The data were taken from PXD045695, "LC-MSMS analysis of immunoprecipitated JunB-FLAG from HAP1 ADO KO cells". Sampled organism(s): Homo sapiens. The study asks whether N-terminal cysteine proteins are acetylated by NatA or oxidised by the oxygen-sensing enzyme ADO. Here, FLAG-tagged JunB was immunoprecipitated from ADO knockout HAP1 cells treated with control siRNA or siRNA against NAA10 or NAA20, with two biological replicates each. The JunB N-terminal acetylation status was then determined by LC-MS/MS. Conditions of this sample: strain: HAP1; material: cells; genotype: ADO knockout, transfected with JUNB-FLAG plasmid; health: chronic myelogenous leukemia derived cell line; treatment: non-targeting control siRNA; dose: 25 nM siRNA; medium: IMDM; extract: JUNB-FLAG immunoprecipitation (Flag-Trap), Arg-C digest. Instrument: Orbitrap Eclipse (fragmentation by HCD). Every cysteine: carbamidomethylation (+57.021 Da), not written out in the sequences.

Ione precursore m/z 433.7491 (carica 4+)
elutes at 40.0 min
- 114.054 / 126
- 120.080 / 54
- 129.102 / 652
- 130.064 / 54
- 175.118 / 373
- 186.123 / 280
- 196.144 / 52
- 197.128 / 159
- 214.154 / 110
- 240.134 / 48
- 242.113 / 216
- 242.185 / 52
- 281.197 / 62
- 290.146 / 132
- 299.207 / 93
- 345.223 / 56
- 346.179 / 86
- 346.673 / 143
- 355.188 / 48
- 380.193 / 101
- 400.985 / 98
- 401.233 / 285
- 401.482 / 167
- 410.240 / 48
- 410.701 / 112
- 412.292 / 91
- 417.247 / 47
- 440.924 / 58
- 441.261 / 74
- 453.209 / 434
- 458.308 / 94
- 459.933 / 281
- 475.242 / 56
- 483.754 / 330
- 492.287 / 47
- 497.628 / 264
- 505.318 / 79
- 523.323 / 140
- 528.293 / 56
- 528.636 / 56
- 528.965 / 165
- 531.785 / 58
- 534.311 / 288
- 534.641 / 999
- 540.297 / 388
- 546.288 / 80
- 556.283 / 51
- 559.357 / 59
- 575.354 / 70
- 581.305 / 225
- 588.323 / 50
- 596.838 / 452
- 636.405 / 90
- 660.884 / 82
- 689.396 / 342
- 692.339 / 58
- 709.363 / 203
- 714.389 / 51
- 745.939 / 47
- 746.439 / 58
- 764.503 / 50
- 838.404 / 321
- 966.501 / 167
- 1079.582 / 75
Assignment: [Acetyl]-AQLGKLLKEQKYDR
Reliability: 99%
Competing matches: none in contention
Theoretical neutral mass: 1730.9679 Da
Mass error: -0.4 ppm
Intensity explained: 57%
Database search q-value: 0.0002
From protein: NEDD8-activating enzyme E1 regulatory subunit (NAE1, Q13564)
Observed mass: 1730.967 Da
Order not fixed by the main ion series: none
Interpreted peaks: {"114.05": "b1", "175.12": "y1", "186.12": "int(GK)", "242.11": "b2", "242.19": "int(KL)", "290.15": "y2", "299.21": "int(LGK)", "346.18": "y5-H2O 2+", "346.67": "y5-NH3 2+", "355.19": "y5 2+", "410.70": "y6-H2O 2+", "412.29": "int(LGKL)", "440.92": "y10 3+", "441.26": "y10 3+ isotope", "453.21": "y3", "459.93": "y11 3+", "475.24": "y7-NH3 2+", "483.75": "y7 2+", "497.63": "y12 3+", "531.79": "y8-NH3 2+", "540.30": "y8 2+", "581.31": "y4", "588.32": "y9-NH3 2+", "596.84": "y9 2+", "660.88": "y10 2+", "689.40": "y11 2+", "692.34": "y5-NH3", "709.36": "y5", "745.94": "y12 2+", "746.44": "y12 2+ isotope", "838.40": "y6", "966.50": "y7", "1079.58": "y8"}